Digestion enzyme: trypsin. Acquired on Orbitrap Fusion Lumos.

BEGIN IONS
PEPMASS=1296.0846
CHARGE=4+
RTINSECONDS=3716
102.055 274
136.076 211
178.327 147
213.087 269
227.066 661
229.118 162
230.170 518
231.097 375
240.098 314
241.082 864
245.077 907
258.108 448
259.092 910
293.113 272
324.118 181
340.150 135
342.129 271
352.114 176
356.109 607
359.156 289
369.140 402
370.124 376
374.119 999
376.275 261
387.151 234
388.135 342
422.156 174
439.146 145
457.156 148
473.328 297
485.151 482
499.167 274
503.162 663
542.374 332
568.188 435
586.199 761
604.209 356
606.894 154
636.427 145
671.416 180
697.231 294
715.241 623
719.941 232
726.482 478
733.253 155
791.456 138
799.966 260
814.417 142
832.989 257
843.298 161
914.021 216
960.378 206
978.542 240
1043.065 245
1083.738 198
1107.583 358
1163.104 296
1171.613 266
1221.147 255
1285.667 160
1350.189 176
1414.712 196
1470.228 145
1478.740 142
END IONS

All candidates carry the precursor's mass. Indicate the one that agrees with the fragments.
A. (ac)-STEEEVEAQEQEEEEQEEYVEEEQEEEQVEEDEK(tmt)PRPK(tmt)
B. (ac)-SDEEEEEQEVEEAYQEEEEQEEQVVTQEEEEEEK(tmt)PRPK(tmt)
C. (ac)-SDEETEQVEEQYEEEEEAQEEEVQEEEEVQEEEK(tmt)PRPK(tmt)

Option C. Matching the b and y ions to the spectrum gives 7 for A, 10 for B and 24 for C.

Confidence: high
Peaks accounted for:
* 102.055 = a1
* 136.076 = Y immonium
* 213.087 = int ET-H2O
* 227.066 = b2-H2O
* 229.118 = int VE
* 230.170 = cleaved tag
* 231.097 = int ET
* 240.098 = int EQ-H2O
* 241.082 = int EE-H2O
* 245.077 = b2
* 258.108 = int EQ
* 259.092 = int EE
* 293.113 = int YE
* 356.109 = b3-H2O
* 359.156 = int TEQ
* 369.140 = int EEQ-H2O
* 370.124 = int EEE-H2O
* 374.119 = b3
* 376.275 = y1
* 387.151 = int EEQ
* 388.135 = int EEE
* 422.156 = int YEE
* 473.328 = y2
* 485.151 = b4-H2O
* 503.162 = b4
* 542.374 = y5++
* 586.199 = b5-H2O
* 604.209 = b5
* 606.894 = y6++
* 671.416 = y7++
* 715.241 = b6-H2O
* 726.482 = y4
* 733.253 = b6
* 791.456 = y9-NH3++
* 799.966 = y9++
* 843.298 = b7-H2O
* 914.021 = y11++
* 960.378 = b8
* 978.542 = y12++
* 1043.065 = y13++
* 1083.738 = y5
* 1107.583 = y14++
* 1163.104 = y15-NH3++
* 1171.613 = y15++
* 1221.147 = y16++
* 1285.667 = y17++
* 1350.189 = y18++
* 1414.712 = y19++
* 1470.228 = y20-NH3++
* 1478.740 = y20++